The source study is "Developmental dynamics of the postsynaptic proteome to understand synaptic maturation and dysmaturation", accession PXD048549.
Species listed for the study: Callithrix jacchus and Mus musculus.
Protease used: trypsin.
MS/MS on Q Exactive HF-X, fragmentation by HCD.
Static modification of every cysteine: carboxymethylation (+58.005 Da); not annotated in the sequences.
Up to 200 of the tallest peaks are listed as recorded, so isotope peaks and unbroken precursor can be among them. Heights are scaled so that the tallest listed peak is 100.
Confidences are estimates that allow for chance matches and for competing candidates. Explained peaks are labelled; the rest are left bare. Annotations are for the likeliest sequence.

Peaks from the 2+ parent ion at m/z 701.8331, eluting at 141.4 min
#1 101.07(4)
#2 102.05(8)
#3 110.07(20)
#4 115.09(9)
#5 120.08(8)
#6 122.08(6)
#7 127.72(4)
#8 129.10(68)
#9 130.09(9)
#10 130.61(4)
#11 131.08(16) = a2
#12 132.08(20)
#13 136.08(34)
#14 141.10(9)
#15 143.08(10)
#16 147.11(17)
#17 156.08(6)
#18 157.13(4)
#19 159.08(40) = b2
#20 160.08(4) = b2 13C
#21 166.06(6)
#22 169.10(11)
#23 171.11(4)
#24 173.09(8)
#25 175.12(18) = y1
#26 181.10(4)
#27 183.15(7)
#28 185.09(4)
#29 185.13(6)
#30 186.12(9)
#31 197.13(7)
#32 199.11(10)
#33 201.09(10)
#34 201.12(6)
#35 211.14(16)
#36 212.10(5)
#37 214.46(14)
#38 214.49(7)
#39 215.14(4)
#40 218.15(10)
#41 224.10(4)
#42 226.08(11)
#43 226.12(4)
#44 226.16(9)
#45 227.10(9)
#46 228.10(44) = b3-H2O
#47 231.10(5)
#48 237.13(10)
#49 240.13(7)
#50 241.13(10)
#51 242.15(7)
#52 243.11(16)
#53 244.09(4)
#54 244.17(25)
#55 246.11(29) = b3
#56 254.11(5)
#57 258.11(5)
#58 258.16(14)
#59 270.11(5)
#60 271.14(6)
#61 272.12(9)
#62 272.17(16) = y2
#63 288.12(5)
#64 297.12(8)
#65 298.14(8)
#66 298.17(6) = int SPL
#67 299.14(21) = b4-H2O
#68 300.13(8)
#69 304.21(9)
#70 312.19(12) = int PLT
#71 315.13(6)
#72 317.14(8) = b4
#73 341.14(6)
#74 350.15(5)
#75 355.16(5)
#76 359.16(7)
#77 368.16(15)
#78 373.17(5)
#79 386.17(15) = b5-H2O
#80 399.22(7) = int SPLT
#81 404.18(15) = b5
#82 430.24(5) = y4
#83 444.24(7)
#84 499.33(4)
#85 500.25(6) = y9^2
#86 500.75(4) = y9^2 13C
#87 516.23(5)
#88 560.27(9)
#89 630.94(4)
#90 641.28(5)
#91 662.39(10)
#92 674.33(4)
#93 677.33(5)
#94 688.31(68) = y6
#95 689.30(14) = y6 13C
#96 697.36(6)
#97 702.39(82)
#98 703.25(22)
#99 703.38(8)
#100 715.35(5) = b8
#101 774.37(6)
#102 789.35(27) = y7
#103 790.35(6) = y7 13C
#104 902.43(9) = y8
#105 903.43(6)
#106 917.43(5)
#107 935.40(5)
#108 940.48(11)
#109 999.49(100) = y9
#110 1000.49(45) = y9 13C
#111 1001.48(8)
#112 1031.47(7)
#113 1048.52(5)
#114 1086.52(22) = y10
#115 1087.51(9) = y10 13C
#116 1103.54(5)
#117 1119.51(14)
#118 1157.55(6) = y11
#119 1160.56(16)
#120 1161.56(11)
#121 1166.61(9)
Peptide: SASASPLTPCSAPR, probability 99%
Chemical formula: C57H95N17O22S
Monoisotopic mass: 1401.6558 Da
Intensity explained: 38%
Bonds covered: 10 of 13
Residues whose order the peaks leave open: S1-A2, P9-C10, S11-A12